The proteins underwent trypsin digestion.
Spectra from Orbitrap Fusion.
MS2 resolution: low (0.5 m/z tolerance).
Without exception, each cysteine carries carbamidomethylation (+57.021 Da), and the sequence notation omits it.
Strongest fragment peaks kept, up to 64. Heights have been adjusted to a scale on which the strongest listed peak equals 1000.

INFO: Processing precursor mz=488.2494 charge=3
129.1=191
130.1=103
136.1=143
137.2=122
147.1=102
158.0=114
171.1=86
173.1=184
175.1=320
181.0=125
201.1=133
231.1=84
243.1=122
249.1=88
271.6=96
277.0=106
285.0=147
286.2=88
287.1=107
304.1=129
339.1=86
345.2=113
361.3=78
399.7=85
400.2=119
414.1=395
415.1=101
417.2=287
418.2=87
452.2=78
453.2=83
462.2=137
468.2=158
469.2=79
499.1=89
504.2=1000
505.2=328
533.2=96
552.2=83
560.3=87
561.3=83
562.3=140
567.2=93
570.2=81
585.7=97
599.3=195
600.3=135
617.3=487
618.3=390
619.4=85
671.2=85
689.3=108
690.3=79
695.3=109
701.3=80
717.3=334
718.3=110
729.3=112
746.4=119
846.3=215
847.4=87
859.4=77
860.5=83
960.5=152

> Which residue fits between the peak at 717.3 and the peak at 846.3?
The residue mass of glutamate (E) is 129.0, which matches the gap of 129.0.

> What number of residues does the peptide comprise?
It contains 12 residues.

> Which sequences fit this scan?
{"FEHFGVELSLER": "high"}

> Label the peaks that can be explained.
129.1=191 [?]
130.1=103 [?]
136.1=143 [?]
137.2=122 [?]
147.1=102 [?]
158.0=114 [?]
171.1=86 [?]
173.1=184 [?]
175.1=320 [y1]
181.0=125 [?]
201.1=133 [?]
231.1=84 [?]
243.1=122 [?]
249.1=88 [a2]
271.6=96 [?]
277.0=106 [b2]
285.0=147 [?]
286.2=88 [?]
287.1=107 [?]
304.1=129 [y2]
339.1=86 [?]
345.2=113 [?]
361.3=78 [?]
399.7=85 [?]
400.2=119 [y3-NH3]
414.1=395 [b3]
415.1=101 [b3 13C]
417.2=287 [y3]
418.2=87 [y3 13C]
452.2=78 [y8 2+]
453.2=83 [?]
462.2=137 [?]
468.2=158 [?]
469.2=79 [?]
499.1=89 [?]
504.2=1000 [y4]
505.2=328 [y4 13C]
533.2=96 [a4]
552.2=83 [?]
560.3=87 [?]
561.3=83 [?]
562.3=140 [?]
567.2=93 [?]
570.2=81 [?]
585.7=97 [?]
599.3=195 [y5-H2O]
600.3=135 [?]
617.3=487 [y5]
618.3=390 [?]
619.4=85 [?]
671.2=85 [?]
689.3=108 [?]
690.3=79 [?]
695.3=109 [?]
701.3=80 [?]
717.3=334 [b6]
718.3=110 [b6 13C]
729.3=112 [y6-NH3]
746.4=119 [y6]
846.3=215 [b7]
847.4=87 [b7 13C]
859.4=77 [?]
860.5=83 [?]
960.5=152 [?]

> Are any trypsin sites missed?
No, none.

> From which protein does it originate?
tetrahydrofolate synthase (Tery_1603, Q115E2), residues 11 to 22.